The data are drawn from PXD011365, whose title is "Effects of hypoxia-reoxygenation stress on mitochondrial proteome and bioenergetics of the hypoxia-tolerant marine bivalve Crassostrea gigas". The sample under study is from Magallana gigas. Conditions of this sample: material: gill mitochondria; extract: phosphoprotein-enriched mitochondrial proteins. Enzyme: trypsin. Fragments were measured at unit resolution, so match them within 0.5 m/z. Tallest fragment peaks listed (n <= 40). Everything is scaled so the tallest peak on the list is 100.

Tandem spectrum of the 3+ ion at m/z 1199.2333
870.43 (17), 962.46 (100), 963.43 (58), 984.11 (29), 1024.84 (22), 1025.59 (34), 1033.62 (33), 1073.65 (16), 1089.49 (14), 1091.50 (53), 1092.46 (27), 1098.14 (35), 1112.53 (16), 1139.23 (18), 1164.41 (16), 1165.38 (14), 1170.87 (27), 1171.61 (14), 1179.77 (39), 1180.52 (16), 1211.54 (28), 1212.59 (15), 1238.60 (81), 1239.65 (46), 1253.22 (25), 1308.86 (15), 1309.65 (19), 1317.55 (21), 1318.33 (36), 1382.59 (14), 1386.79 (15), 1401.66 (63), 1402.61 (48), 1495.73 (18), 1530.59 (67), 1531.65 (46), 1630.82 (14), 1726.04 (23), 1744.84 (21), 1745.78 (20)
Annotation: 962.46: y8, 1091.50: y9 +E, 1238.60: y10 +F, 1401.66: y11 +Y, 1530.59: y12 +E, 1744.84: y14 +DV, 1164.41: y19++, 1180.52: y31+++, 1112.53: b11, 1211.54: b12 +V, 1382.59: b14 +GN, 1495.73: b15 +L, 984.11: b19++, 1033.62: b20++ +V, 1098.14: b21++ +E, 1179.77: b22++ +Y, 1253.22: b23++ +F, 1317.55: b24++ +E, 963.43: y8 13C, 1092.46: y9 13C, 1212.59: b12 13C, 1239.65: y10 13C, 1402.61: y11 13C, 1531.65: y12 13C, 1745.78: y14 13C
Best match: GGVNDASHFNIVGNLDIQDVEYFEPLEDDFVK
Estimated probability: 0.90
Not ruled out: n/a
PTMs: none
Formula: C161H235N39O55
Calculated monoisotopic mass: 3594.6791 Da
Precursor error: -0.3 ppm
Cleavages seen: 13 of 31
Neutral mass: 3594.678 Da